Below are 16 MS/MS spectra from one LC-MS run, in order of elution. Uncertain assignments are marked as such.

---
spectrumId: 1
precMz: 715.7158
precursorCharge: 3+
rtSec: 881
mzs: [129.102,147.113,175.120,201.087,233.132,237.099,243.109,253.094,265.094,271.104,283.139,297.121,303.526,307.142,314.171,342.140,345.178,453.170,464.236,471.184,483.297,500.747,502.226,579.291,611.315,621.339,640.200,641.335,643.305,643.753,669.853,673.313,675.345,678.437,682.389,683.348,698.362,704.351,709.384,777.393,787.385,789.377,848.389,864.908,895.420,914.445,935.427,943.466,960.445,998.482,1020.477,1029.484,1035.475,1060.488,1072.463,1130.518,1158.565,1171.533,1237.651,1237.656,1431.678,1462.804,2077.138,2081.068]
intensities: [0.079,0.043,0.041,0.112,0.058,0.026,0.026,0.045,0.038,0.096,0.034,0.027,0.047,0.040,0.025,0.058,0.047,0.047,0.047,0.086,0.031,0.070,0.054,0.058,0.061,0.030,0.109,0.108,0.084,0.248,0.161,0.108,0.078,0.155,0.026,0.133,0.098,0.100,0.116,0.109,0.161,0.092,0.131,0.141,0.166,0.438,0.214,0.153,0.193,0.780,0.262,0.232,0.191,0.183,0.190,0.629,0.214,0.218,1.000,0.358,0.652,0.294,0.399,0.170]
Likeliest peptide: (+27.99)-NQAEIVPKPEEIKGSNHVK
Match probability: 0.40
Next best: none of these [0.60]
Observed mass: 2144.126 Da
Peaks accounted for: y11 at 1237.656; y13 at 1462.804; y6 at 641.335; b2 at 271.104; b4 at 471.184; y1-H2O at 129.102; b3 at 342.140; b4-H2O at 453.170; b2-H2O at 253.094; y1 at 147.113; a2 at 243.109

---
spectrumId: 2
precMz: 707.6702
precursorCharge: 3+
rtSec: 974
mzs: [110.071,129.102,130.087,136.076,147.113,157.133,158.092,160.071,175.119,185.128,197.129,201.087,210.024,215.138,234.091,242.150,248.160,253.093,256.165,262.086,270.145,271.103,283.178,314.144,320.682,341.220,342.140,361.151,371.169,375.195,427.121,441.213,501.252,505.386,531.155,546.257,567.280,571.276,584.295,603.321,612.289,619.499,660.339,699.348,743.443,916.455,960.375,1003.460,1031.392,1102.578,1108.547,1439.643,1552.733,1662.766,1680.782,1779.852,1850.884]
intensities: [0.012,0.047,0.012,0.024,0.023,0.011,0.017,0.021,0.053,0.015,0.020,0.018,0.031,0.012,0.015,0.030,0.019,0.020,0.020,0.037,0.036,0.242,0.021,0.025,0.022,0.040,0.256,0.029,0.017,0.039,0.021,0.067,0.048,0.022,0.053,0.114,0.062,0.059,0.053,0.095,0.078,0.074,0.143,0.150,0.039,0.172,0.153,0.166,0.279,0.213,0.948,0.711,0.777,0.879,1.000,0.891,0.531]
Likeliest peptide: (+27.99)-GGQAVQLSEDHVPDREAER
Match probability: 0.80
Next best: none of these [0.20]
Observed mass: 2119.989 Da
Peaks accounted for: y14 at 1680.782; y9 at 1108.547; y15 at 1779.852; y14-H2O at 1662.766; y13 at 1552.733; y12 at 1439.643; y16 at 1850.884; b4 at 342.140; b3 at 271.103; y5 at 660.339; y9-NH3++ at 546.257; y10++ at 612.289; b5 at 441.213; y1 at 175.119; y3 at 375.195; int(QL) at 242.150; a4 at 314.144; b3-H2O at 253.093; int(VP) at 197.129; int(EA) at 201.087; y1-NH3 at 158.092; immonium H at 110.071

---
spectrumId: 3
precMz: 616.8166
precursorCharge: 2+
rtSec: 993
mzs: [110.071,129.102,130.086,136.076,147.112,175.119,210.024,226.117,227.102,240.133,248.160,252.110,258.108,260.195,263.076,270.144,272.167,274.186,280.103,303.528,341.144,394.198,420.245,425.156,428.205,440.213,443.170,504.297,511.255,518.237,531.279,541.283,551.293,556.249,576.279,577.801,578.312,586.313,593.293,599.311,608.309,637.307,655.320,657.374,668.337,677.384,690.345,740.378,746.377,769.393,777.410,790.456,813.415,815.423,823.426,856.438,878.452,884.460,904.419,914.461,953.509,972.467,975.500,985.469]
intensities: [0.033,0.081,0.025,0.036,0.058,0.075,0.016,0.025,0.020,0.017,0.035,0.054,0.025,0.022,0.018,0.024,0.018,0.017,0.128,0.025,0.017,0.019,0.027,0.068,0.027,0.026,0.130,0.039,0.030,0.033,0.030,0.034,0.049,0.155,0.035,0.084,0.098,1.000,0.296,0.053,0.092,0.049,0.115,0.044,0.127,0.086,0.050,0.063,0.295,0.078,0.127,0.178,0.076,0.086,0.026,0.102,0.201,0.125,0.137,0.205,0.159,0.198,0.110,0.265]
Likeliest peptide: (+27.99)-NHYLVSATATK
Match probability: 0.85
Next best: none of these [0.15]
Error: -0.9 ppm
Intensity explained: 29%
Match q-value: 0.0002
From protein: PsbP C-terminal domain-containing protein (CHLRE_03g198950v5, A8IXU9)
Observed mass: 1231.619 Da
Peaks accounted for: b9 at 985.469; y8 at 790.456; b4 at 556.249; b3 at 443.170; b2 at 280.103; b5 at 655.320; y6 at 578.312; prec-NH3++ at 608.309; y7 at 677.384; y1-H2O at 129.102; b3-H2O at 425.156; y1 at 147.112; a2 at 252.110; b5-H2O at 637.307; immonium Y at 136.076; y2 at 248.160; immonium H at 110.071; y4 at 420.245; y1-NH3 at 130.086; b2-NH3 at 263.076

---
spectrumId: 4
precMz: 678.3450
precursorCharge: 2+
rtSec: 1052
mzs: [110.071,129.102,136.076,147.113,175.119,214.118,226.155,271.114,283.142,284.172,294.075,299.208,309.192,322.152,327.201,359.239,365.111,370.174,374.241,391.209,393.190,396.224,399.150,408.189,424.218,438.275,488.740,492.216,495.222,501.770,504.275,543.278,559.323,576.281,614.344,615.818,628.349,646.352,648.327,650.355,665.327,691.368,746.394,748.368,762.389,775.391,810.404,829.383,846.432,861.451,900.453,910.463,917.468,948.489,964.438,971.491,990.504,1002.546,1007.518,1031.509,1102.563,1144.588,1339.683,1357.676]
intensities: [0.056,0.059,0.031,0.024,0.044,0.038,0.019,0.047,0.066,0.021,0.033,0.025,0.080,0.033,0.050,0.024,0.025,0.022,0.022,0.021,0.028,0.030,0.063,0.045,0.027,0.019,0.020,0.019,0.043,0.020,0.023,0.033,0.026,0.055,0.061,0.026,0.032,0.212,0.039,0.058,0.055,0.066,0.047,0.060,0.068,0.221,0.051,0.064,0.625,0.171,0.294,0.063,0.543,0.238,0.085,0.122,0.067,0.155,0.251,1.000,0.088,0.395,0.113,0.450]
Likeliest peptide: (+27.99)-ELHSVATSENLK
Match probability: 0.25
Next best: none of these [0.75]
Observed mass: 1354.675 Da
Peaks accounted for: y9 at 948.489; y8 at 861.451; b9-H2O at 964.438; y7 at 762.389; y6 at 691.368; b7-H2O at 748.368; y1-H2O at 129.102; immonium H at 110.071; b5-H2O at 576.281; b6 at 665.327; b3 at 408.189; b4 at 495.222; y10++ at 543.278; y1 at 147.113; y3 at 374.241

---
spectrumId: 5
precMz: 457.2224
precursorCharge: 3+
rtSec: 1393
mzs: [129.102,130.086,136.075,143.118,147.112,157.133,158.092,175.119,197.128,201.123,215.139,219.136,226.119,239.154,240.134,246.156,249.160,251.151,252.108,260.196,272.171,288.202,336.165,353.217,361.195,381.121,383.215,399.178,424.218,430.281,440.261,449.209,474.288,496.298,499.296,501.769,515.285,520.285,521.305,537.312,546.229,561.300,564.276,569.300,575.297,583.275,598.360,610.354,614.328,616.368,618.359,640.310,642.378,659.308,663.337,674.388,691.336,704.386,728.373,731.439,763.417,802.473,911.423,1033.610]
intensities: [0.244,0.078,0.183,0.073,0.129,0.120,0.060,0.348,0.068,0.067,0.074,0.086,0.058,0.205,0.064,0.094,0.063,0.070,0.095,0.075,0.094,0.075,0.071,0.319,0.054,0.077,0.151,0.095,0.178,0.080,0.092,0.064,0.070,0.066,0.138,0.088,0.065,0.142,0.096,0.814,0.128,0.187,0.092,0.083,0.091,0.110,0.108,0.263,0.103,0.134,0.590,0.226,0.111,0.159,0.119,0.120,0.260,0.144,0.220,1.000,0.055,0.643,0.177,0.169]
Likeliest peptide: unknown
Observed mass: 1368.645 Da

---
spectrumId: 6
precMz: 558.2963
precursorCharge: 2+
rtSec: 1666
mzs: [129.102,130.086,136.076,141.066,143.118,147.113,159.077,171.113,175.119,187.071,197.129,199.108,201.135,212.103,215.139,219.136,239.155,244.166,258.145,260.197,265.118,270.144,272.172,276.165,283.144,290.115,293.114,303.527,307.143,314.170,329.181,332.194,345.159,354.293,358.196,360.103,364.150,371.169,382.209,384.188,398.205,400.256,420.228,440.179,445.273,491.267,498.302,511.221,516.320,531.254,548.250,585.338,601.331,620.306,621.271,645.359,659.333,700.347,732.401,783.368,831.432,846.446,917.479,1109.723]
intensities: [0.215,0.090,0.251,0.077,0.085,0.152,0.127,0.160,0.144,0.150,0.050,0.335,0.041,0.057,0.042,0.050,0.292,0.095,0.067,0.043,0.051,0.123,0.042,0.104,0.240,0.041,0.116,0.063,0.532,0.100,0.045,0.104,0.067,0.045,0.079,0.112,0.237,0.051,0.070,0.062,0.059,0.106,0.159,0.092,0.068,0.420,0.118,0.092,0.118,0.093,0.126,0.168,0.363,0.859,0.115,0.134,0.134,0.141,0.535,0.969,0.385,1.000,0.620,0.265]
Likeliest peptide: (+27.99)-AVANFSHTLK
Match probability: 0.80
Next best: none of these [0.20]
Observed mass: 1114.578 Da
Peaks accounted for: y7 at 846.446; y8 at 917.479; y6 at 732.401; b2 at 199.108; y1-H2O at 129.102; y5 at 585.338; a2 at 171.113; y1 at 147.113; b3 at 270.144; y4 at 498.302; b5 at 531.254; y1-NH3 at 130.086; y6-NH3++ at 358.196; b4 at 384.188; y2 at 260.197

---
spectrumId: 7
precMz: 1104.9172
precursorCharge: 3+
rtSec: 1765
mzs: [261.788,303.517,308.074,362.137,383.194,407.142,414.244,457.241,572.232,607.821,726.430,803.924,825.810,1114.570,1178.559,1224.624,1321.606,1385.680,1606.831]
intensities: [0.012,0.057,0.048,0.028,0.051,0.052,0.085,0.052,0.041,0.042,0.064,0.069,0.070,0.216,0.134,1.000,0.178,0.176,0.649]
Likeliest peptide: TAAAAAVGSGAAAKPAPAGITPGVEPAAGSDAAAVPAAR at M+1
Match probability: 0.60
Next best: none of these [0.40]
Observed mass: 3311.730 Da (M+1 peak)
Peaks accounted for: y14 at 1224.624; y18 at 1606.831; y4 at 414.244; y18++ at 803.924; y8 at 726.430; b6 at 457.241; int(PGVE) at 383.194

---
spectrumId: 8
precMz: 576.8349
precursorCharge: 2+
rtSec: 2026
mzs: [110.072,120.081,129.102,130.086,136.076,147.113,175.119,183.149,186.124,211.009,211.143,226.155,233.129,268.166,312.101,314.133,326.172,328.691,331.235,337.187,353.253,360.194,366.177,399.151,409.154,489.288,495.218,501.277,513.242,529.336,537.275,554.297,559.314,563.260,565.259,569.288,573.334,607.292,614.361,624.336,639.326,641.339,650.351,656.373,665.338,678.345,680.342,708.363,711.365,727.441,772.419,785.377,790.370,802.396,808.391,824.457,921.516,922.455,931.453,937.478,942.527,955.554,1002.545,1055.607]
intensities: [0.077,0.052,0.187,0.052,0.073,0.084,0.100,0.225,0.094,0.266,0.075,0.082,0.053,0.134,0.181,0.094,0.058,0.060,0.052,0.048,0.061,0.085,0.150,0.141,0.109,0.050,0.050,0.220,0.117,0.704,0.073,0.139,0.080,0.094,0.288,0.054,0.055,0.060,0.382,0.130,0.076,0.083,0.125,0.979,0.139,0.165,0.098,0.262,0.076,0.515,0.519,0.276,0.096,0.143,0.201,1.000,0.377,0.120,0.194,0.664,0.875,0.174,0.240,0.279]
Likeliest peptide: PLGLGADPTALK
Match probability: 0.99
Next best: none in contention
Error: +0.2 ppm
Intensity explained: 27%
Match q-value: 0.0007
From protein: Chlorophyll a-b binding protein, chloroplastic (LhcI-3, Q75VY8)
Observed mass: 1151.655 Da
Peaks accounted for: y10 at 942.527; y5 at 529.336; y8 at 772.419; y11 at 1055.607; a2 at 183.149; y1-H2O at 129.102; b3 at 268.166; b7 at 624.336; int(DPT) at 314.133; y1 at 147.113; b2 at 211.143; y1-NH3 at 130.086; y3 at 331.235

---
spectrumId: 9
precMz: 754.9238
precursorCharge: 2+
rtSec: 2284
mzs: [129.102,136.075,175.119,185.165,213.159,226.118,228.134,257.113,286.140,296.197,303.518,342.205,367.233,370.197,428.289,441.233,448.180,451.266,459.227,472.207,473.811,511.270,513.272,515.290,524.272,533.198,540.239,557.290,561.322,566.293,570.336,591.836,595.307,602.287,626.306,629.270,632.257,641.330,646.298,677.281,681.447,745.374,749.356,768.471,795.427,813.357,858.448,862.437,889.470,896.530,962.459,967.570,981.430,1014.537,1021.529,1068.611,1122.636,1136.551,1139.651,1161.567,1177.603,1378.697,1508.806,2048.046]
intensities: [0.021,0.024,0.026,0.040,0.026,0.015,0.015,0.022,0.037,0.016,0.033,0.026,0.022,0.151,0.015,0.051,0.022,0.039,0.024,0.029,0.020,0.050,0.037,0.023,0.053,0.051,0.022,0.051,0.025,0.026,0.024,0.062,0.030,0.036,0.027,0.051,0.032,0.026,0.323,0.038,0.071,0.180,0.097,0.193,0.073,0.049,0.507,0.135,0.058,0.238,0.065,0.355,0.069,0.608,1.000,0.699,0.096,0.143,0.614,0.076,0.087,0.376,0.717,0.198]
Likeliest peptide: (+27.99)-DLLATAQSPRPALK
Match probability: 0.75
Next best: none of these [0.25]
Observed mass: 1507.833 Da
Peaks accounted for: y10 at 1068.611; y11 at 1139.651; y9 at 967.570; y8 at 896.530; y7 at 768.471; b3 at 370.197; y11-NH3 at 1122.636; y6 at 681.447; b5-H2O at 524.272; b4 at 441.233; b6-H2O at 595.307; a3 at 342.205; y11-H2O++ at 561.322; y11++ at 570.336; b2 at 257.113; y1-H2O at 129.102; y4 at 428.289

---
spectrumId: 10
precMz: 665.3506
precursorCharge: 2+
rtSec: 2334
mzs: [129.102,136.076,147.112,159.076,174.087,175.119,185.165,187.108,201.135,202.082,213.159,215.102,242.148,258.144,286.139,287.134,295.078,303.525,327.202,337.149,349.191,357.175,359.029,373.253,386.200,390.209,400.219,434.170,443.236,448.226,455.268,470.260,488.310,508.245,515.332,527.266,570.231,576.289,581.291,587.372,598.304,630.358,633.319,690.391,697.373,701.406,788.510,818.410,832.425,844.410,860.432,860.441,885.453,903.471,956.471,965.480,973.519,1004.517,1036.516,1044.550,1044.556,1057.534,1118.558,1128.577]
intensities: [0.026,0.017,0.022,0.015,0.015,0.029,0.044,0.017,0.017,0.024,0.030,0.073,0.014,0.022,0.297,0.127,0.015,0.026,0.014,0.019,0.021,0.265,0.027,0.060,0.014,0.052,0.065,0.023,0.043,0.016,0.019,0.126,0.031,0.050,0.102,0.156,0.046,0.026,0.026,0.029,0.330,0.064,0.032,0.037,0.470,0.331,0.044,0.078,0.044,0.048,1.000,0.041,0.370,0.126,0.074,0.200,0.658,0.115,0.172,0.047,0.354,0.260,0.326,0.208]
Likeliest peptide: (+27.99)-SVAALYVAHSAGR
Match probability: 0.85
Next best: none of these [0.15]
Error: +2.2 ppm
Intensity explained: 40%
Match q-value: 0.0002
From protein: FAD-binding FR-type domain-containing protein (CHLRE_09g401515v5, A0A2K3DF08)
Observed mass: 1328.687 Da
Peaks accounted for: y9 at 973.519; y7 at 697.373; y10 at 1044.556; y6 at 598.304; b3 at 286.139; b4 at 357.175; y5 at 527.266; b5 at 470.260; b2 at 215.102; y4 at 390.209; y8 at 860.441; b6 at 633.319; y1 at 175.119; a3 at 258.144; y7++ at 349.191; immonium Y at 136.076; a2 at 187.108; int(VAA) at 242.148

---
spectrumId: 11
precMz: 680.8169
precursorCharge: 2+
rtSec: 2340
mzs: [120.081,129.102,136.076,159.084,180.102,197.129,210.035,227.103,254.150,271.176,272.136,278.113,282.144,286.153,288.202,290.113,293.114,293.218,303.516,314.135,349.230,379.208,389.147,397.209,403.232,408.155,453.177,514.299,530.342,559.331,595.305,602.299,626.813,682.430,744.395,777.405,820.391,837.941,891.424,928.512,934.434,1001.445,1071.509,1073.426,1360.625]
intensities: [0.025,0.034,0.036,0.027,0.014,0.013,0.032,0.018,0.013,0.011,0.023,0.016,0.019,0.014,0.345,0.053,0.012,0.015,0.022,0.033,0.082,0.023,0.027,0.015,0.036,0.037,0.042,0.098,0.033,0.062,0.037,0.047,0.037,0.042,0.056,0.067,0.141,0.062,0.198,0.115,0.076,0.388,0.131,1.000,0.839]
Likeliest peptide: (+27.99)-FNYAYDRDLR
Match probability: 0.85
Next best: none of these [0.15]
Error: -1.1 ppm
Intensity explained: 63%
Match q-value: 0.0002
From protein: Uncharacterized protein (CHLRE_17g721300v5, A8J6F2)
Observed mass: 1359.619 Da
Peaks accounted for: b8 at 1073.426; prec at 1360.625; y2 at 288.202; y7-NH3 at 891.424; y6-NH3 at 820.391; y4 at 559.331; b2 at 290.113; b3 at 453.177; immonium Y at 136.076; y3 at 403.232; immonium F at 120.081; int(DR) at 272.136; int(NY) at 278.113; y2-NH3 at 271.176

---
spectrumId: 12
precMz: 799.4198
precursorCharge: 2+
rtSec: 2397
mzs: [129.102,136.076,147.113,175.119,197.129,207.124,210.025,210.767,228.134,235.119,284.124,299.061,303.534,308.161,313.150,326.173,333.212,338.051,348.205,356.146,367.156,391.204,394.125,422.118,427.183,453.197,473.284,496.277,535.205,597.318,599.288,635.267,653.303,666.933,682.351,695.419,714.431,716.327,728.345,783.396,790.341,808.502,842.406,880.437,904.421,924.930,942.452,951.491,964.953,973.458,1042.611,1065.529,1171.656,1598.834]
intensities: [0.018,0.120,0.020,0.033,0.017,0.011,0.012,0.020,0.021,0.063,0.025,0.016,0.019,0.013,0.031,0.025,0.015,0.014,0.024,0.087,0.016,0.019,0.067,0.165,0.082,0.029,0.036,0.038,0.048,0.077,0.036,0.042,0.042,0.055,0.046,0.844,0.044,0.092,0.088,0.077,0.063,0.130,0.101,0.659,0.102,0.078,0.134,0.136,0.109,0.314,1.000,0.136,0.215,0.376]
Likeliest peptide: (+27.99)-TPEAEPHLPPALAAR
Match probability: 0.90
Next best: none in contention
Error: -0.6 ppm
Intensity explained: 43%
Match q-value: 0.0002
From protein: 5-methyltetrahydropteroyltriglutamate--homocysteine S-methyltransferase (CHLRE_03g180750v5, A8JH37)
Observed mass: 1596.825 Da
Peaks accounted for: y10 at 1042.611; y7 at 695.419; y11 at 1171.656; y8 at 808.502; b3 at 356.146; b4 at 427.183; b7 at 790.341; int(PH) at 235.119; b6-H2O at 635.267; y9++ at 473.284; y1 at 175.119; int(PHL) at 348.205; int(PH-CO) at 207.124

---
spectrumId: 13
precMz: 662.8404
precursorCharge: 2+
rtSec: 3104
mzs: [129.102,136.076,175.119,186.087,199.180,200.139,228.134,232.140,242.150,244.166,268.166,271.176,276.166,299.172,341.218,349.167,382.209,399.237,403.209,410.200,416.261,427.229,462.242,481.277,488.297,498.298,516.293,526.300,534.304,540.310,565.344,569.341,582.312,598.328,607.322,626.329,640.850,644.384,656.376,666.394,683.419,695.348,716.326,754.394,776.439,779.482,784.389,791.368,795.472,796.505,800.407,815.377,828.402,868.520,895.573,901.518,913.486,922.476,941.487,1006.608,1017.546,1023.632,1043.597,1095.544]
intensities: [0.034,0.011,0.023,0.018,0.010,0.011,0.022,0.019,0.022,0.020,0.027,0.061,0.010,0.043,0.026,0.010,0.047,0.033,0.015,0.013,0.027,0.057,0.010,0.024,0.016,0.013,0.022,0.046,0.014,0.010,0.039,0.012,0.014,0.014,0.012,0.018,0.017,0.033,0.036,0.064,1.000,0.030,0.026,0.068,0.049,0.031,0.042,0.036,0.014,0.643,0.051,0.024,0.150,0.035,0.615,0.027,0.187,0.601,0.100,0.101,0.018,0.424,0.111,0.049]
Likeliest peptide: none found
Observed mass: 1323.666 Da

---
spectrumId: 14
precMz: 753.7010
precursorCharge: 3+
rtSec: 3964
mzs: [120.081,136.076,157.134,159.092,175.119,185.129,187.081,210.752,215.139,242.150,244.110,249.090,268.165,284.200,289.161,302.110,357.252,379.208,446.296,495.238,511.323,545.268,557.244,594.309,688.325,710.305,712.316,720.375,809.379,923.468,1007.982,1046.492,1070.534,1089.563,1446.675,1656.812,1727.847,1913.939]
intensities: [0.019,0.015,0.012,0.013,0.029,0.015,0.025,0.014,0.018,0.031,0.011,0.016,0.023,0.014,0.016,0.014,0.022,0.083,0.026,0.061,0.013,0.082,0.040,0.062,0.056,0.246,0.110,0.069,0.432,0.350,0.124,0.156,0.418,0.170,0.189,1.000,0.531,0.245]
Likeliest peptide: GWTWAPLAEGEAASEEERIR at M+1
Match probability: 0.85
Next best: none of these [0.15]
Intensity explained: 47%
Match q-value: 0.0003
From protein: UTP-monosaccharide-1-phosphate uridylyltransferase (CHLRE_14g621751v5, A0A2K3CY14)
Observed mass: 2258.081 Da (M+1 peak)
Peaks accounted for: y15 at 1656.812; y16 at 1727.847; y17 at 1913.939; y13 at 1446.675; y18++ at 1007.982; y12++ at 688.325; y1 at 175.119; int(LA) at 185.129; immonium W at 159.092; int(LA-CO) at 157.134; b2 at 244.110

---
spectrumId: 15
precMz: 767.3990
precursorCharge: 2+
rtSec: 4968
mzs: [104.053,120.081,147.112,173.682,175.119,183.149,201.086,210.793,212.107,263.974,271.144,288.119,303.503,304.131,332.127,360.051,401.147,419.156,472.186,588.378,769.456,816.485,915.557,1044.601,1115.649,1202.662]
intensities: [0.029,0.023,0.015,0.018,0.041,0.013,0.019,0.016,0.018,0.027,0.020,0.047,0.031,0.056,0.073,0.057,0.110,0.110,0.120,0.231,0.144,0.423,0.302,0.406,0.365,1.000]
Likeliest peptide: (+27.99)-ATMSAEVLDALTKR
Match probability: 0.85
Next best: none of these [0.15]
Error: -2.2 ppm
Intensity explained: 90%
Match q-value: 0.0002
Observed mass: 1532.783 Da
Peaks accounted for: y11 at 1202.662; y7 at 816.485; y9 at 1044.601; y10 at 1115.649; y8 at 915.557; y5 at 588.378; b5-H2O at 472.186; b4 at 419.156; b4-H2O at 401.147; b3 at 332.127; a3 at 304.131; int(SAE) at 288.119; y1 at 175.119; immonium M at 104.053; b2 at 201.086

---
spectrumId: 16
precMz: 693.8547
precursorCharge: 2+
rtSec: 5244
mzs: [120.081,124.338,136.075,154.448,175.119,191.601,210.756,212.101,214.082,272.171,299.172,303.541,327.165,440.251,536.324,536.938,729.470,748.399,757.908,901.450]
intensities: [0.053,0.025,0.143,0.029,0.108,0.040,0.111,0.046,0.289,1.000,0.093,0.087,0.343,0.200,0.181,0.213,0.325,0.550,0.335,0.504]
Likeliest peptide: (+27.99)-GQLLENVFADPR
Match probability: 0.40
Next best: none of these [0.60]
Observed mass: 1385.695 Da
Peaks accounted for: y2 at 272.171; b3 at 327.165; b2 at 214.082; b4 at 440.251; y1 at 175.119; a3 at 299.172; immonium F at 120.081

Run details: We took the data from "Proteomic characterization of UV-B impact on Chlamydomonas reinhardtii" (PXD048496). The sample originates from Chlamydomonas reinhardtii. The study examines how UV-B exposure changes the proteome of the green alga Chlamydomonas reinhardtii, with attention to photoprotection and light-harvesting complex proteins. Cells were exposed to UV-B or kept under a UV-B-blocking filter, both under dim white light, for 16 h, in three biological replicates each. The sample: material: cells, membrane-enriched pellet; treatment: control (UV-B blocked); time: 16 h; medium: High Salt Medium. The digestion used trypsin. MS used: Q Exactive HF.